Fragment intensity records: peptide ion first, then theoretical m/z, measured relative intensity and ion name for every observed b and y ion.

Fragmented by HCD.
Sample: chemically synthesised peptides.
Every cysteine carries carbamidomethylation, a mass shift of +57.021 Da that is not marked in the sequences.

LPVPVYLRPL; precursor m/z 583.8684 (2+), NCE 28
211.144; 32 <b2>
229.155; 1 <y2>
310.213; 8 <b3>
385.256; 1 <y3>
407.265; 1 <b4>
429.266; 29 <y7^2>
478.800; 2 <y8^2>
498.340; 3 <y4>
506.334; 1 <b5>
527.326; 1 <y9^2>
661.403; 17 <y5>
760.472; 7 <y6>
857.524; 100 <y7>
938.582; 1 <b8>
956.593; 14 <y8>
1053.646; 4 <y9>

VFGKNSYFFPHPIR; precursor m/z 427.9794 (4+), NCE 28
175.119; 8 <y1>
193.132; 4 <y3^2>
207.127; 5 <y5^3>
247.144; 8 <b2>
261.661; 11 <y4^2>
288.203; 3 <y2>
310.187; 45 <y5^2>
383.722; 11 <y6^2>
385.256; 74 <y3>
457.256; 12 <y7^2>
469.251; 15 <y11^3>
488.258; 51 <y12^3>
522.315; 22 <y4>
537.281; 90 <y13^3>
538.787; 8 <y8^2>
582.303; 12 <y9^2>
619.367; 100 <y5>
639.325; 24 <y10^2>
703.372; 4 <y11^2>
731.883; 6 <y12^2>
766.436; 22 <y6>
913.504; 16 <y7>
1076.568; 4 <y8>

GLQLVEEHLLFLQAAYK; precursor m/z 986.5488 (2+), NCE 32
147.113; 20 <y1>
171.113; 18 <b2>
299.171; 100 <b3>
310.176; 44 <y2>
381.213; 31 <y3>
412.255; 47 <b4>
452.250; 33 <y4>
511.324; 18 <b5>
566.822; 1 <b10^2>
580.309; 21 <y5>
602.348; 4 <y10^2>
640.356; 16 <b11^2>
640.366; 16 <b6>
666.869; 3 <y11^2>
693.393; 22 <y6>
696.898; 4 <b12^2>
731.390; 5 <y12^2>
760.927; 3 <b13^2>
769.409; 12 <b7>
780.925; 9 <y13^2>
796.446; 6 <b14^2>
837.467; 10 <y14^2>
840.461; 30 <y7>
901.496; 4 <y15^2>
906.468; 19 <b8>
953.545; 31 <y8>
1019.552; 24 <b9>
1066.630; 22 <y9>
1132.636; 23 <b10>
1203.688; 26 <y10>
1279.704; 17 <b11>
1332.731; 14 <y11>
1392.789; 12 <b12>
1461.774; 23 <y12>
1520.847; 4 <b13>
1560.842; 10 <y13>
1591.884; 3 <b14>
1662.921; 4 <b15>
1673.926; 3 <y14>

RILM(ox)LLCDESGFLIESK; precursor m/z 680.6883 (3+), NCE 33
147.113; 31 <y1>
234.145; 31 <y2>
265.660; 42 <b4^2>
363.187; 24 <y3>
383.277; 21 <b3>
476.271; 33 <y4>
530.312; 64 <b4>
589.356; 25 <y5>
643.396; 100 <b5>
736.424; 12 <y6>
756.480; 55 <b6>
793.445; 22 <y7>
880.477; 35 <y8>
916.511; 8 <b7>
1009.520; 16 <y9>
1031.538; 14 <b8>
1124.547; 20 <y10>
1284.578; 16 <y11>
1304.634; 9 <b11>

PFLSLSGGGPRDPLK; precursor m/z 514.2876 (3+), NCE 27
147.113; 14 <y1>
245.128; 43 <b2>
260.197; 2 <y2>
357.250; 61 <y3>
358.213; 11 <b3>
420.240; 1 <y8^2>
445.245; 4 <b4>
448.751; 2 <y9^2>
492.267; 9 <y10^2>
548.809; 10 <y11^2>
558.329; 2 <b5>
592.325; 51 <y12^2>
592.807; 67 <b12^2>
641.333; 2 <b13^2>
645.361; 1 <b6>
648.867; 100 <y13^2>
697.875; 4 <b14^2>
722.401; 44 <y14^2>
725.430; 1 <y6>
782.452; 1 <y7>
839.473; 1 <y8>
896.495; 3 <y9>
983.527; 4 <y10>
1096.611; 1 <y11>
1183.643; 1 <y12>
1184.606; 1 <b12>

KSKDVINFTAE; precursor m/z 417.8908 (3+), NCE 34
148.060; 100 <y1>
216.134; 2 <b2>
219.098; 15 <y2>
279.666; 1 <b5^2>
336.208; 2 <b6^2>
344.229; 1 <b3>
393.229; 6 <b7^2>
459.256; 3 <b4>
466.764; 3 <b8^2>
517.287; 2 <b9^2>
552.806; 1 <b10^2>
558.325; 6 <b5>
671.409; 5 <b6>
785.452; 6 <b7>
932.520; 1 <b8>

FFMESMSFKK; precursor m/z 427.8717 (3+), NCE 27
147.113; 15 <y1>
255.158; 4 <y4^2>
275.208; 8 <y2>
295.144; 24 <b2>
320.678; 2 <y5^2>
364.194; 6 <y6^2>
422.276; 7 <y3>
426.185; 3 <b3>
428.715; 14 <y7^2>
494.236; 100 <y8^2>
509.308; 33 <y4>
555.227; 2 <b4>
567.770; 68 <y9^2>
640.349; 11 <y5>
642.259; 2 <b5>
727.381; 44 <y6>
856.423; 39 <y7>
987.464; 6 <y8>

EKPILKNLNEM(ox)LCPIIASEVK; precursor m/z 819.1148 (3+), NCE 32
147.113; 15 <y1>
246.181; 18 <y2>
258.145; 8 <b2>
355.198; 2 <b3>
375.224; 5 <y3>
428.761; 11 <y8^2>
462.256; 23 <y4>
468.282; 3 <b4>
508.776; 9 <y9^2>
533.293; 36 <y5>
581.366; 2 <b5>
590.340; 3 <b10^2>
646.377; 31 <y6>
663.858; 4 <b11^2>
759.461; 9 <y7>
800.415; 2 <b13^2>
856.514; 100 <y8>
937.989; 5 <y16^2>
994.531; 7 <y17^2>
1016.544; 30 <y9>
1050.631; 2 <b9>
1051.073; 7 <y18^2>
1099.600; 20 <y19^2>
1129.629; 12 <y10>
1276.664; 4 <y11>
1405.707; 3 <y12>
1519.750; 4 <y13>
1746.876; 2 <y15>

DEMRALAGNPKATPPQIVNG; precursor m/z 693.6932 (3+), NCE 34
190.082; 40 <y2>
245.077; 12 <b2>
289.151; 14 <y3>
302.131; 2 <b5^2>
358.673; 3 <b6^2>
394.192; 2 <b7^2>
422.703; 2 <b8^2>
479.724; 4 <b9^2>
528.251; 2 <b10^2>
532.218; 3 <b4>
592.298; 4 <b11^2>
603.255; 4 <b5>
627.817; 12 <b12^2>
678.340; 100 <b13^2>
716.340; 12 <b6>
724.399; 5 <y7>
726.867; 11 <b14^2>
787.377; 14 <b7>
825.446; 12 <y8>
839.422; 81 <b16^2>
844.398; 10 <b8>
895.965; 20 <b17^2>
896.484; 21 <y9>
945.499; 6 <b18^2>
958.441; 35 <b9>
1183.589; 3 <b11>
1254.626; 2 <b12>
1355.674; 4 <b13>

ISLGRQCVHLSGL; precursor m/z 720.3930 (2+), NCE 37
132.102; 6 <y1>
189.123; 9 <y2>
201.123; 27 <b2>
276.155; 7 <y3>
371.229; 2 <b4>
408.213; 7 <b7^2>
457.747; 5 <b8^2>
526.277; 70 <b9^2>
527.330; 8 <b5>
582.819; 10 <b10^2>
620.335; 1 <y11^2>
626.335; 10 <b11^2>
654.846; 8 <b12^2>
655.389; 7 <b6>
663.851; 5 <y12^2>
785.397; 2 <y7>
815.419; 24 <b7>
914.488; 100 <b8>
1051.547; 30 <b9>
1126.579; 6 <y10>
1326.695; 4 <y12>